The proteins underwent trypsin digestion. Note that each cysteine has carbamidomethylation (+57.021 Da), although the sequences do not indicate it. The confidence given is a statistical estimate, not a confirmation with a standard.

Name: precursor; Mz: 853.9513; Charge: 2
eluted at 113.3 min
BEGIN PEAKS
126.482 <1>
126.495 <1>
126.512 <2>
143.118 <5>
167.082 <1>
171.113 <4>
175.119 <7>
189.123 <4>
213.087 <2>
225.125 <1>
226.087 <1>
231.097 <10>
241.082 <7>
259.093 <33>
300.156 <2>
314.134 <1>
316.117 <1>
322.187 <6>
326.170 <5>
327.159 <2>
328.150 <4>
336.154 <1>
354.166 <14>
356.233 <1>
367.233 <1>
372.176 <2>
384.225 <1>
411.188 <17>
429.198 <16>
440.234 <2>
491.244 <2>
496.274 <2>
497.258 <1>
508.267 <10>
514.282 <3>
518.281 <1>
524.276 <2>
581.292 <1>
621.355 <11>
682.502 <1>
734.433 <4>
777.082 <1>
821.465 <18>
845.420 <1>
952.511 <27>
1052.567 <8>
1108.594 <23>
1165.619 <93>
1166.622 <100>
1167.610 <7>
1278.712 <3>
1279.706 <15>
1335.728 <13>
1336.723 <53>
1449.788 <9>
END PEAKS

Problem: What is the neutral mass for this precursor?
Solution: Mass (neutral) 1705.888 Da, computed as (m/z − 1.00728) × 2.

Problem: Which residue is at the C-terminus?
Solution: The residue is arginine (R).

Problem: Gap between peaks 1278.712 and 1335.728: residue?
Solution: With a residue mass of 57.021, glycine (G) matches the gap of 57.016.

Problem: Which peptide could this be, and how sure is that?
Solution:
- EEIGIGGVMSLLWFR - 0.99

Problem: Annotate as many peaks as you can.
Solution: IG-28 internal 143.118, IG internal 171.113, y1 175.119, a2 231.097, b2-18 241.082, b2 259.093, EIG internal 300.156, y2 322.187, b3-18 354.166, b3 372.176, b4-18 411.188, b4 429.198, y3-17 491.244, y3 508.267, b5-18 524.276, b6-18 581.292, y4 621.355, y5 734.433, y6 821.465, y7 952.511, y9 1108.594, y10 1165.619, y10+i 1166.622, y11 1278.712, y12 1335.728

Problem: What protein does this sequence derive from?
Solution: ATP citrate synthase (acl1, A0A8S8ZNB4), residues 425 to 439.

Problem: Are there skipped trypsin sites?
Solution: Missed sites: 0.

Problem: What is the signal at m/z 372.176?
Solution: Assignment for m/z 372.176: b3, i.e. the first 3 residues (EEI), charge 1+.